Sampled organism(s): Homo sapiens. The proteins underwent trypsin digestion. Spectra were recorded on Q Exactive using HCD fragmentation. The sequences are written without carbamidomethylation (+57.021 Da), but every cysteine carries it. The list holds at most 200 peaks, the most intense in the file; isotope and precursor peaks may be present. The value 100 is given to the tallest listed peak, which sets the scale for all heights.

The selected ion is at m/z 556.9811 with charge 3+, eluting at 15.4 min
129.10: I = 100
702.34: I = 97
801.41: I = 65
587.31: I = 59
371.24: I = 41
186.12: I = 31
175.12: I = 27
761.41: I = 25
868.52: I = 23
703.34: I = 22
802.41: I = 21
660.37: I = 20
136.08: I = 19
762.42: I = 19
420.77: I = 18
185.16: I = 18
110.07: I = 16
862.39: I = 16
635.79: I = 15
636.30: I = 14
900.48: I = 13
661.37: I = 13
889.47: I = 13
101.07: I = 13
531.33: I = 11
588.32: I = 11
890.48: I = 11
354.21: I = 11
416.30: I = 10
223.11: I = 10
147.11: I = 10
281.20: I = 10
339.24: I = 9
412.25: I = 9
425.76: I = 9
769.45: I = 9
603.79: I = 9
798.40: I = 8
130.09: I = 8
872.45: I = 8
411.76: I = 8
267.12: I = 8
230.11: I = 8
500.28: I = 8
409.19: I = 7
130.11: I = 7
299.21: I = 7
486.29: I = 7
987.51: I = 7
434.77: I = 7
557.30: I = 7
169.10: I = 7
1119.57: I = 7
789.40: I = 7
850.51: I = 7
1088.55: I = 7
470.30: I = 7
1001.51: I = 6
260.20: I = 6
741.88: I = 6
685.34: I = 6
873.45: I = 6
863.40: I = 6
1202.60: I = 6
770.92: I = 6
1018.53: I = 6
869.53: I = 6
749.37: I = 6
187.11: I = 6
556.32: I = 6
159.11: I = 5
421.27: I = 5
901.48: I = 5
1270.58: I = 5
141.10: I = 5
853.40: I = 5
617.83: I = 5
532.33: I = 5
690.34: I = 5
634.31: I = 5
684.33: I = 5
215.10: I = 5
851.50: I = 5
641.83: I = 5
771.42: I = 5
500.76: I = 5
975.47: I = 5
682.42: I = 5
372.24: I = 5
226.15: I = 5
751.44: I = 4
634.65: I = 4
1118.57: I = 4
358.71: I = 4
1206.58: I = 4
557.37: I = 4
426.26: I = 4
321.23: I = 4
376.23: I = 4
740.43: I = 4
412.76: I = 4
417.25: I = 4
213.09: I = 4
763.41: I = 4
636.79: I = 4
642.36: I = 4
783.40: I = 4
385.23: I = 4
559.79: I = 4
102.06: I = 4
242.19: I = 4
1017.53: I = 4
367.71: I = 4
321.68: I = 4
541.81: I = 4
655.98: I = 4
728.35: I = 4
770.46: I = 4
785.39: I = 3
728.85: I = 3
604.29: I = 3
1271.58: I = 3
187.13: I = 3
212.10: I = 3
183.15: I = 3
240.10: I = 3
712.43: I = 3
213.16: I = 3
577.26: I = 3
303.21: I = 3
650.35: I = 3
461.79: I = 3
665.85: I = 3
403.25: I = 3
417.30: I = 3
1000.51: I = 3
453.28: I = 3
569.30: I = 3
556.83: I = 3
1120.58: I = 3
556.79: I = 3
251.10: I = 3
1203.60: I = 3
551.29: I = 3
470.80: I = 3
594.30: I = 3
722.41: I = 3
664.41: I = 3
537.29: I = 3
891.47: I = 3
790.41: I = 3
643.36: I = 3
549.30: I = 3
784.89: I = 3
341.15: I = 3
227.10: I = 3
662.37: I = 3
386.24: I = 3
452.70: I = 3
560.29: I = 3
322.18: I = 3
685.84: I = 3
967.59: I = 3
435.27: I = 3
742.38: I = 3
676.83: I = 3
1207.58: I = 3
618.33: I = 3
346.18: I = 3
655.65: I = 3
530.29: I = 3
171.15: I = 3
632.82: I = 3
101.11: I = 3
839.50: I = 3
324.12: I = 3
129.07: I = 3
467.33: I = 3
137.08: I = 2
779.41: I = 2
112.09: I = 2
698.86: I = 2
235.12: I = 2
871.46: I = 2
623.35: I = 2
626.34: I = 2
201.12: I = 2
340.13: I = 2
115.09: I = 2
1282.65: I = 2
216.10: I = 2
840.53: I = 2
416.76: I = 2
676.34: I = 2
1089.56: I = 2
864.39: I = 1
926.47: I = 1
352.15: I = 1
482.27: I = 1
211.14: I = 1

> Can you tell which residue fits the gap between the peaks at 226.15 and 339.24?
The distance between the peaks is 113.09, which fits the residue mass of leucine or isoleucine (L/I), 113.08.

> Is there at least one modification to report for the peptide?
None.

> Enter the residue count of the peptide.
Peptide length = 15 residues.

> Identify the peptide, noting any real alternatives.
KPLKNTSVVDSEPVR - 99%

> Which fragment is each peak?
101.11 (a1) | 102.06 (immonium E) | 112.09 (immonium R-NH3) | 159.11 (int. SV-CO) | 169.10 (int. SV-H2O) | 175.12 (y1) | 183.15 (int. PL-CO) | 186.12 (y3²⁺) | 187.11 (int. SV) | 211.14 (int. PL) | 215.10 (int. VD) | 216.10 (int. NT) | 226.15 (b2) | 227.10 (int. EP) | 242.19 (int. LK) | 321.23 (b3-H2O) | 339.24 (b3) | 354.21 (y3-NH3) | 371.24 (y3) | 372.24 (y3 M+1) | 376.23 (b7-H2O²⁺) | 385.23 (b7²⁺) | 425.76 (b8-H2O²⁺) | 426.26 (b8-H2O²⁺ M+1) | 434.77 (b8²⁺) | 435.27 (b8²⁺ M+1) | 453.28 (int. PLKN) | 467.33 (b4) | 482.27 (y4-H2O) | 500.28 (y4) | 541.81 (b10²⁺) | 569.30 (y5-H2O) | 587.31 (y5) | 588.32 (y5 M+1) | 664.41 (b6-H2O) | 665.85 (y12²⁺) | 682.42 (b6) | 684.33 (y6-H2O) | 702.34 (y6) | 703.34 (y6 M+1) | 751.44 (b7-H2O) | 769.45 (b7) | 770.46 (b7 M+1) | 770.92 (y14²⁺) | 771.42 (y14²⁺ M+1) | 783.40 (y7-H2O) | 801.41 (y7) | 802.41 (y7 M+1) | 840.53 (a8) | 850.51 (b8-H2O) | 851.50 (b8-NH3) | 868.52 (b8) | 869.53 (b8 M+1) | 900.48 (y8) | 901.48 (y8 M+1) | 967.59 (b9) | 987.51 (y9) | 1088.55 (y10) | 1089.56 (y10 M+1) | 1202.60 (y11) | 1203.60 (y11 M+1)